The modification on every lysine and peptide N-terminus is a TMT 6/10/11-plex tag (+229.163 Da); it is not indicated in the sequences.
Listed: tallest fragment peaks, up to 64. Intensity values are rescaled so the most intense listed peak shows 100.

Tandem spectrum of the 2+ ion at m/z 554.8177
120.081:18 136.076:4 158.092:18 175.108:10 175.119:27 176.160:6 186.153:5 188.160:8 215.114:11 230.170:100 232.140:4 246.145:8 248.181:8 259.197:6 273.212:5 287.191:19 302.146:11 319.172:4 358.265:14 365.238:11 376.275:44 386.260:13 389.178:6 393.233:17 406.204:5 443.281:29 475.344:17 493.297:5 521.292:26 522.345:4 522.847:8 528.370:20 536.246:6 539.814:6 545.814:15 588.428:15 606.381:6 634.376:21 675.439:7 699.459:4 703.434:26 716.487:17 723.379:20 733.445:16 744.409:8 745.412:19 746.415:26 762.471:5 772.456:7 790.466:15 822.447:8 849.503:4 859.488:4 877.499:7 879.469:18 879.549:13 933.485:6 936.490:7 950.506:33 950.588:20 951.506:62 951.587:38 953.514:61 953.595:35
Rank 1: GVGIFSSGR (near certain)
Theoretical neutral mass: 1107.6239 Da
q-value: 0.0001
Protein match: Protein 4.1 homolog (cora, Q9V8R9)
Protein positions: 482-490
Protein's organism: Drosophila melanogaster
Residues whose order the peaks leave open: I4-F5
Assigned peaks:
120.081 18 immonium F
136.076 4 n/a
158.092 18 y1-17
175.108 10 n/a
175.119 27 y1
176.160 6 n/a
186.153 5 n/a
188.160 8 n/a
215.114 11 y2-17
230.170 100 whole tag
232.140 4 y2
246.145 8 n/a
248.181 8 n/a
259.197 6 a1
273.212 5 n/a
287.191 19 b1
302.146 11 y3-17
319.172 4 y3
358.265 14 a2
365.238 11 n/a
376.275 44 n/a
386.260 13 b2
389.178 6 y4-17
393.233 17 n/a
406.204 5 y4
443.281 29 b3
475.344 17 n/a
493.297 5 n/a
521.292 26 n/a
522.345 4 n/a
522.847 8 n/a
528.370 20 n/a
536.246 6 y5-17
539.814 6 n/a
545.814 15 p-18^2
588.428 15 n/a
606.381 6 n/a
634.376 21 n/a
675.439 7 a5
699.459 4 n/a
703.434 26 b5
716.487 17 n/a
723.379 20 y7
733.445 16 n/a
744.409 8 n/a
745.412 19 n/a
746.415 26 n/a
762.471 5 a6
772.456 7 b6-18
790.466 15 b6
822.447 8 y8
849.503 4 a7
859.488 4 b7-18
877.499 7 b7
879.469 18 n/a
879.549 13 n/a
933.485 6 n/a
936.490 7 n/a
950.506 33 n/a
950.588 20 n/a
951.506 62 n/a
951.587 38 n/a
953.514 61 n/a
953.595 35 n/a

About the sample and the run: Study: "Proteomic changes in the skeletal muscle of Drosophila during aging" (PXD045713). The origin of the sample is Drosophila melanogaster. Experimental condition: run type: fraction series; strain: w1118; material: thorax (skeletal muscle), male; mixed conditions: age 1 week and 8 weeks; fraction: 6. Enzyme used for proteolysis: trypsin. Peptides were fragmented with HCD and the spectra were recorded on Orbitrap Fusion.